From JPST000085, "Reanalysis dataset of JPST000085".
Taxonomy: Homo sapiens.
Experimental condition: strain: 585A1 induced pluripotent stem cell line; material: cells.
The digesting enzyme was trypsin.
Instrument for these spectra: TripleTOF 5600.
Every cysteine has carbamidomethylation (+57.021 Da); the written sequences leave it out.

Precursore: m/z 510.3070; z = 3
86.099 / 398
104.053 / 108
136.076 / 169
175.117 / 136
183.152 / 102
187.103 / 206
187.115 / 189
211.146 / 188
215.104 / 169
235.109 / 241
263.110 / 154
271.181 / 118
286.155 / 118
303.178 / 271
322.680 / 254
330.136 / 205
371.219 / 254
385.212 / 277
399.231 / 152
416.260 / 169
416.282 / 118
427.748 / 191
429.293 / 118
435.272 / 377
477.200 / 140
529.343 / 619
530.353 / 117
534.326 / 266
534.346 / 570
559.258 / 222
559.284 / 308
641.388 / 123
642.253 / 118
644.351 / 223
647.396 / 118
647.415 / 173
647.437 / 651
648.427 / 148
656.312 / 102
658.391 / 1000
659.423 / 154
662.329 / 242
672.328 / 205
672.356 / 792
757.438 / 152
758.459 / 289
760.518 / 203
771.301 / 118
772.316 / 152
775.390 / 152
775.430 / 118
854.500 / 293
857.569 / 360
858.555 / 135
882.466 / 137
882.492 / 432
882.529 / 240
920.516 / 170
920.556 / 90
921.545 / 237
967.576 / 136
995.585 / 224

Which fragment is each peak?
y1+ +R: 175.117
y3+ +FL: 435.272
y4+ +V: 534.346
y5+ +I: 647.415
y6+ +L: 760.518
y7+ +P: 857.569
y7++: 429.293
b3+ +LRE: 399.231
b4+ +C: 559.258
b5+ +L: 672.356
b6++ +P: 385.212
b7+ +L: 882.492
b8+ +I: 995.585
y2-NH3+: 271.181
a7+: 854.500
immonium L/I: 86.099

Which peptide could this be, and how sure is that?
{"LRECLPLIVFLR": "secure, 99%"}

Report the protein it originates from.
Small ribosomal subunit protein eS4, Y isoform 1 (RPS4Y1, P22090), residues 38 to 49; the same sequence is also encoded elsewhere (other genes: 1).

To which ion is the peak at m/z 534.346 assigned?
m/z 534.346: y4+, the last 4 residues (VFLR), charge 1+.

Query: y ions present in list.
y1, y3, y4, y5, y6 and y7.

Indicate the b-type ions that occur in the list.
b3, b4, b5, b6, b7 and b8.